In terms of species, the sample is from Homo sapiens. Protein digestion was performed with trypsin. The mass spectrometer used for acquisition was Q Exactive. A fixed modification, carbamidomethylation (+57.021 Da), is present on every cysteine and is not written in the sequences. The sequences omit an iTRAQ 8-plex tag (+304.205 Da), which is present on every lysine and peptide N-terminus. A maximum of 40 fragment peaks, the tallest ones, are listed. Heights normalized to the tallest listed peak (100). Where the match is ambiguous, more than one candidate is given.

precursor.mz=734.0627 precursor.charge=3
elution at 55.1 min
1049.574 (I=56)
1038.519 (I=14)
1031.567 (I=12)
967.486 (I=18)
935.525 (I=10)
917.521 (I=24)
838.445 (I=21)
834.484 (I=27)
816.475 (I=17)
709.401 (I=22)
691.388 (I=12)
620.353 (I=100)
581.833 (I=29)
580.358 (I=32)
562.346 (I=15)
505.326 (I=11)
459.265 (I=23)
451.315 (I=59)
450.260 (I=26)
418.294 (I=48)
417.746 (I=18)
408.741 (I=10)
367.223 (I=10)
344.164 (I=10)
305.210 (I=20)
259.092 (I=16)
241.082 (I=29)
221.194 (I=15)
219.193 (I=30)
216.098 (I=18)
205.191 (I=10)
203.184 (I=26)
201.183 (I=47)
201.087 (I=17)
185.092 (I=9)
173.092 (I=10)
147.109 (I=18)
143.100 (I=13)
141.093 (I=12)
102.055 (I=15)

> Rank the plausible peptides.
ISDLTTNLAEEEEK
ID confidence: near certain

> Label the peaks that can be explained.
451.315: y1 +K, 580.358: y2 +E, 709.401: y3 +E, 838.445: y4 +E, 967.486: y5 +E, 1038.519: y6 +A, 418.294: b1 +I, 505.326: b2 +S, 620.353: b3 +D, 834.484: b5 +LT, 935.525: b6 +T, 1049.574: b7 +N, 562.346: y2-H2O, 691.388: y3-H2O, 816.475: b5-H2O, 917.521: b6-H2O, 1031.567: b7-H2O, 173.092: internal AE-CO, 201.087: internal AE, 216.098: internal TN, 241.082: internal EE-H2O, 259.092: internal EE, 102.055: immonium E, 305.210: tag ion